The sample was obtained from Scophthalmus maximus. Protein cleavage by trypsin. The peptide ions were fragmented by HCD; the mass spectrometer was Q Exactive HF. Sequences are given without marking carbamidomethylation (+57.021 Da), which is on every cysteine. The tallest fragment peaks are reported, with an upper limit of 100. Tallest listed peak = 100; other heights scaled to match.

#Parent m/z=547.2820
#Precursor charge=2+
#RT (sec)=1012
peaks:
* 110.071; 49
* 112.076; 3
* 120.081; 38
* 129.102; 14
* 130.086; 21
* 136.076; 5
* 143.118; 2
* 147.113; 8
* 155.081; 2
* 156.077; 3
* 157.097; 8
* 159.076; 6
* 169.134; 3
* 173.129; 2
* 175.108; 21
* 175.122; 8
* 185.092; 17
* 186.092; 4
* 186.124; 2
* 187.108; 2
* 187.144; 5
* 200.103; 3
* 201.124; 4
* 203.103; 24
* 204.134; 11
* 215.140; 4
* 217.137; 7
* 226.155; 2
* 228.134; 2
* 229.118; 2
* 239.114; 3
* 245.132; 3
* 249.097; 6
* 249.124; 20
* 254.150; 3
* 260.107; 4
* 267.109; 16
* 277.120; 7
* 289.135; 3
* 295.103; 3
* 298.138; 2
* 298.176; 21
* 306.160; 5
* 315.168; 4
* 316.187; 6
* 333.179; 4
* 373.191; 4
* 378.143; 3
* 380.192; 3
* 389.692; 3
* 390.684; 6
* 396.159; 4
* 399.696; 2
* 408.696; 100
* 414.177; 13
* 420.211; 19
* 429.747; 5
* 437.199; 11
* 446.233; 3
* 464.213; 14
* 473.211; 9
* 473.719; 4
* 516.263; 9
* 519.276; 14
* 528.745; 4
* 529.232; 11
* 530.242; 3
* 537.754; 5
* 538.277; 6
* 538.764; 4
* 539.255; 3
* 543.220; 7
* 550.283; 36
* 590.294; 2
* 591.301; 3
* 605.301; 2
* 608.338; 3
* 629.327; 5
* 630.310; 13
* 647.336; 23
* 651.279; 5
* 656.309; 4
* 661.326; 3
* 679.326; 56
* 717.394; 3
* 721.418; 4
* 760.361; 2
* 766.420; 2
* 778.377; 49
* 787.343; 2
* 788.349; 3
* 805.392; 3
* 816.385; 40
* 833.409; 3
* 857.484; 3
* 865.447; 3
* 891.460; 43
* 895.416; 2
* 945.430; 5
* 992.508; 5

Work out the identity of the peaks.
147.113 is y1+, 204.134 is y2+, 333.179 is y3+, 420.211 is y4+, 519.276 is y5+, 647.336 is y6+, 778.377 is y7+, 389.692 is y7++, 891.460 is y8+, 446.233 is y8++, 992.508 is y9+, 203.103 is b2+, 316.187 is b3+, 129.102 is y1-H2O+, 130.086 is y1-NH3+, 186.124 is y2-H2O+, 187.108 is y2-NH3+, 315.168 is y3-H2O+, 629.327 is y6-H2O+, 630.310 is y6-NH3+, 760.361 is y7-H2O+, 185.092 is b2-H2O+, 298.176 is b3-H2O+, 175.108 is a2+, 538.277 is parent-H2O++, 538.764 is parent-NH3++, 373.191 is internal LMQ

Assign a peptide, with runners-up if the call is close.
TTLMQVSEGK
Estimated confidence: almost certain, 99%

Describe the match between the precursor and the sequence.
Referenced to the computed m/z of 547.2815, the error is +0.9 ppm.

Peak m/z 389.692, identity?
The identity of the m/z 389.692 peak is y7++: the last 7 residues (MQVSEGK), charge 2+.